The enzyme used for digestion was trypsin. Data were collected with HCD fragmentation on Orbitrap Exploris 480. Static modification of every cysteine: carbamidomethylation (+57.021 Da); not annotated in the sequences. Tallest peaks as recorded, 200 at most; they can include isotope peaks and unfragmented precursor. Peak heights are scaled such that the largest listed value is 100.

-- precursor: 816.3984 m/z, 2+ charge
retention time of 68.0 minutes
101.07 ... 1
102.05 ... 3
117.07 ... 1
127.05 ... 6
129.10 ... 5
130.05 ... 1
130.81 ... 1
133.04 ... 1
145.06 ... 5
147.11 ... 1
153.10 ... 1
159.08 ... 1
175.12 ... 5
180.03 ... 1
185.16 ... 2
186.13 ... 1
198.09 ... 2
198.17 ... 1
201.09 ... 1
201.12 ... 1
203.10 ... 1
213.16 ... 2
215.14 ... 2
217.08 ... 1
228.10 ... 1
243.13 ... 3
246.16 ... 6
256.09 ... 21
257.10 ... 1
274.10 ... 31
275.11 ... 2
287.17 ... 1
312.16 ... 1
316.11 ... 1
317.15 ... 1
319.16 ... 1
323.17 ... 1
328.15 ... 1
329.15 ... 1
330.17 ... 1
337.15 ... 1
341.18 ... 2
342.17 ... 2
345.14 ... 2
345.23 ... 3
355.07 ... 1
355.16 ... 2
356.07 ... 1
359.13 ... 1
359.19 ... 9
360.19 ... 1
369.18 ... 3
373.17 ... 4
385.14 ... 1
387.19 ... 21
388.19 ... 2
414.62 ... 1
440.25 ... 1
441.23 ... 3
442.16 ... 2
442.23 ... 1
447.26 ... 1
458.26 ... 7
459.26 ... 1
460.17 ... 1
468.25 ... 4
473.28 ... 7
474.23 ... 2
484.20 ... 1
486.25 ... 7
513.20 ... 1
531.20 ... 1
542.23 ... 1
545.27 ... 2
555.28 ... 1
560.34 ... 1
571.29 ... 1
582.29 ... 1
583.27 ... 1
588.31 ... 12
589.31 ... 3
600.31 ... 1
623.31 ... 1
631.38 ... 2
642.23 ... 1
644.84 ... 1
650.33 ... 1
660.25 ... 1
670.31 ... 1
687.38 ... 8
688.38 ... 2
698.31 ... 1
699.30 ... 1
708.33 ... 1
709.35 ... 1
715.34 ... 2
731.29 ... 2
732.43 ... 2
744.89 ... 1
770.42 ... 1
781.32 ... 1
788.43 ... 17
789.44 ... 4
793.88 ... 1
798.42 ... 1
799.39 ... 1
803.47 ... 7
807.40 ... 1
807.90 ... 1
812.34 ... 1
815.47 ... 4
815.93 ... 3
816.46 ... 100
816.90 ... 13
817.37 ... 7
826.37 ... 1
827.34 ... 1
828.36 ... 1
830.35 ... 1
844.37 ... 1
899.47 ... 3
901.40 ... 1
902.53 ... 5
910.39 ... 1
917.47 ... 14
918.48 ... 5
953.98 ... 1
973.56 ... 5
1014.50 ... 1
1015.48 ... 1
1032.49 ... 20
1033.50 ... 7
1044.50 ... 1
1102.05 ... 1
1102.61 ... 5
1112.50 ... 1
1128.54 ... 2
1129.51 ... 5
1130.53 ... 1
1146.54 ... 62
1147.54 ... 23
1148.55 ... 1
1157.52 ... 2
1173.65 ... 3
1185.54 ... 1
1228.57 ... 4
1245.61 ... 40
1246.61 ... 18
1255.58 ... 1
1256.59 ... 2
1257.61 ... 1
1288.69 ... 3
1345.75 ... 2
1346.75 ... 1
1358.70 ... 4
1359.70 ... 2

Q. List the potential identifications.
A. GSEIVNDETVDQVAR
Match probability: 99%

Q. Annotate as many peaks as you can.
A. 101.07: immonium Q; 102.05: immonium E; 117.07: a2; 127.05: b2-H2O; 145.06: b2; 175.12: y1; 185.16: internal IV-CO; 201.12: internal TV; 213.16: internal IV; 215.14: internal EI-CO; 217.08: internal SE; 243.13: internal EI; 246.16: y2; 256.09: b3-H2O; 257.10: b3-H2O iso1; 274.10: b3; 275.11: b3 iso1; 312.16: internal SEI-H2O; 329.15: internal VND; 330.17: internal SEI; 345.23: y3; 359.19: a4; 360.19: a4 iso1; 369.18: b4-H2O; 387.19: b4; 388.19: b4 iso1; 442.23: internal IVND; 458.26: a5; 459.26: a5 iso1; 460.17: internal NDET; 468.25: b5-H2O; 473.28: y4; 486.25: b5; 571.29: y5-NH3; 582.29: b6-H2O; 583.27: b6-NH3; 588.31: y5; 589.31: y5 iso1; 623.31: y11++; 687.38: y6; 688.38: y6 iso1; 770.42: y7-H2O; 788.43: y7; 807.40: prec-H2O++; 807.90: prec-H2O++ iso1; 826.37: b8-H2O; 827.34: b8-NH3; 844.37: b8; 899.47: y8-H2O; 917.47: y8; 918.48: y8 iso1; 1032.49: y9; 1033.50: y9 iso1; 1129.51: y10-NH3; 1146.54: y10; 1147.54: y10 iso1; 1148.55: y10 iso2; 1228.57: y11-NH3; 1245.61: y11; 1246.61: y11 iso1; 1358.70: y12; 1359.70: y12 iso1

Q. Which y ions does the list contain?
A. y1, y2, y3, y4, y5, y6, y7, y8, y9, y10, y11 and y12.